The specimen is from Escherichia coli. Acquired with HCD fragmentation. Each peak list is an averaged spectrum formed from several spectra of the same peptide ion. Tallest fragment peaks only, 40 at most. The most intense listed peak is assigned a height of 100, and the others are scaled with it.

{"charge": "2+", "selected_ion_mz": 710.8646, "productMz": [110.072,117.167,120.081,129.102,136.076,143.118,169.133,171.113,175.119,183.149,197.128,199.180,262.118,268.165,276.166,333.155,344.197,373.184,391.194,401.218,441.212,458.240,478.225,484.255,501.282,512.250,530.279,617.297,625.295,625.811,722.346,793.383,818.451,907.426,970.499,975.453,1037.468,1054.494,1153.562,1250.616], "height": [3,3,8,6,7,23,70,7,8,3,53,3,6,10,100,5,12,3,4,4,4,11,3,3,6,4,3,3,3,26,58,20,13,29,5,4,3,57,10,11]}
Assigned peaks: y1 +R 175.119, y2 +T 276.166, y3 +N(deam) 391.194, y4 +S 478.225, y5 +F 625.295, y6 +P 722.346, y7 +A 793.383, y8 +N 907.426, y9 +F 1054.494, y10 +V 1153.562, y11 +P 1250.616, y11++ 625.811, b2 +GI 171.113, b3 +P 268.165, y3-H2O 373.184, y9-NH3 1037.468, y11-NH3++ 617.297, a2 143.118, PV-CO internal 169.133, PV internal 197.128, FN internal 262.118, FNA internal 333.155, PVF internal 344.197, PVFN internal 458.240, F immonium 120.081
Candidate sequences: {"GIPVFNAPFSN(deam)TR": 0.99}
PTMs: deamidation on N11
Calculated mass: 1419.7147 Da
Backbone bonds with an ion: 11 of 12
Protein: D-3-phosphoglycerate dehydrogenase (serA, P0A9T0)
Position in protein: 98-110
Taxon: Escherichia coli
Residues the ladder does not order: G1-I2